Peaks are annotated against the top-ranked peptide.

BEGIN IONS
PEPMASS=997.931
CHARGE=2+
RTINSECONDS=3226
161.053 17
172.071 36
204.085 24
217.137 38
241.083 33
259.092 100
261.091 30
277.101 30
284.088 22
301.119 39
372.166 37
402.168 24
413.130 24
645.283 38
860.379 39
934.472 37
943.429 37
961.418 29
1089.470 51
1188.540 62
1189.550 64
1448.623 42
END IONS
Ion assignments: 277.10 is y2; 372.17 is b3; 645.28 is b5; 860.38 is b7; 961.42 is b8; 1089.47 is b9; 1188.54 is b10; 1448.62 is b12; 259.09 is y2-H2O; 172.07 is internal GN; 261.09 is internal ME; 1189.55 is b10 13C
ID: YHALC[+57.0215]SQTQVMEVGNEE (prob. 0.99)
Elemental formula: C82H127N23O31S2
Calculated monoisotopic mass: 1993.8510 Da
Bond coverage: 8 of 16
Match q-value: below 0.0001
Stretches of unproven order: Y1-A3, L4-C5, S6-Q7, M11-E12, V13-N15

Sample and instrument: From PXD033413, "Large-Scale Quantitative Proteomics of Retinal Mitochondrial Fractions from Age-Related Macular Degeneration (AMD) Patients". Taxon: Homo sapiens. Conditions of this sample: material: retinal pigment epithelium, organelle-enriched fraction; clinical group: early AMD (Minnesota Grading System stage 2). Proteolytic enzyme: trypsin. MS instrument: Orbitrap Fusion Lumos.